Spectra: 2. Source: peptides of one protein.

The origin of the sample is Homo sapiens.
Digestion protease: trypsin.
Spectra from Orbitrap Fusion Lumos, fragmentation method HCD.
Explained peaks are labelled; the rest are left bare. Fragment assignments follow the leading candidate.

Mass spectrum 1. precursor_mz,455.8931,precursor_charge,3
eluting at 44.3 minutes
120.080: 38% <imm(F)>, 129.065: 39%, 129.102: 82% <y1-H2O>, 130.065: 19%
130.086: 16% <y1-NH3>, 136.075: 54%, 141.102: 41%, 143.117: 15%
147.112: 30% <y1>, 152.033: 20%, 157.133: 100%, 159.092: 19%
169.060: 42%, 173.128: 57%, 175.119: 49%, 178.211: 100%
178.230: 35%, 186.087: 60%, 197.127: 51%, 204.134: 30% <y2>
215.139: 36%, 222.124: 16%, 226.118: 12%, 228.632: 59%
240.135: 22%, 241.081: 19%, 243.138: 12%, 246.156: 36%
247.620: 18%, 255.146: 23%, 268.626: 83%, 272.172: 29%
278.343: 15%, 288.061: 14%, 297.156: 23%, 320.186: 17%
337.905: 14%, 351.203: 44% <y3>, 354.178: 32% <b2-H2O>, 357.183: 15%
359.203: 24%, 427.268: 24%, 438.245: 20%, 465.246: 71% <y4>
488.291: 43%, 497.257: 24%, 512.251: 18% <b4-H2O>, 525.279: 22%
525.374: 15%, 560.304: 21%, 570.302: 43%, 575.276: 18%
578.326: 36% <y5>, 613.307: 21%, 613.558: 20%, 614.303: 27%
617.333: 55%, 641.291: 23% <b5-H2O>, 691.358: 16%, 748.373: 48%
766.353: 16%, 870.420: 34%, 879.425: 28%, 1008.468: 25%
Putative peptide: EK(gg)TGEEINFGK
Confidence in the match: very strong

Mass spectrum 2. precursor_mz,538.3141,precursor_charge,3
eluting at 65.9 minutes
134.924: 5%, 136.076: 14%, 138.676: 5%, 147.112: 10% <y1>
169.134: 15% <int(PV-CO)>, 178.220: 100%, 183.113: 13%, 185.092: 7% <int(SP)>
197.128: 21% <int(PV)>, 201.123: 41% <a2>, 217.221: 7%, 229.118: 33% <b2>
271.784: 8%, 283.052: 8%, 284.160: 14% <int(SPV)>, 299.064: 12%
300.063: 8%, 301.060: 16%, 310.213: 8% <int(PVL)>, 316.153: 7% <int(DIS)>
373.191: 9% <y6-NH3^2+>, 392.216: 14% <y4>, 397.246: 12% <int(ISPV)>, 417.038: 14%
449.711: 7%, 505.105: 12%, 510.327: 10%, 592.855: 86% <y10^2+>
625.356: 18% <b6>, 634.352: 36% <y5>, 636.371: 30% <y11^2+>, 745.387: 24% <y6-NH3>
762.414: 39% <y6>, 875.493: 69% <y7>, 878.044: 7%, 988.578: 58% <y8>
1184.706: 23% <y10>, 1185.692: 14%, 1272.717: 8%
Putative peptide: IDISPVLLQK(gg)GSTK
Confidence in the match: very strong

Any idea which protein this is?
Double-strand break repair protein MRE11 (MRE11, P49959).

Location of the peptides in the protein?
IDISPVLLQKGSTK (162-175), EKTGEEINFGK (406-416).

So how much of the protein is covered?
4% coverage, from 25 of 708 residues.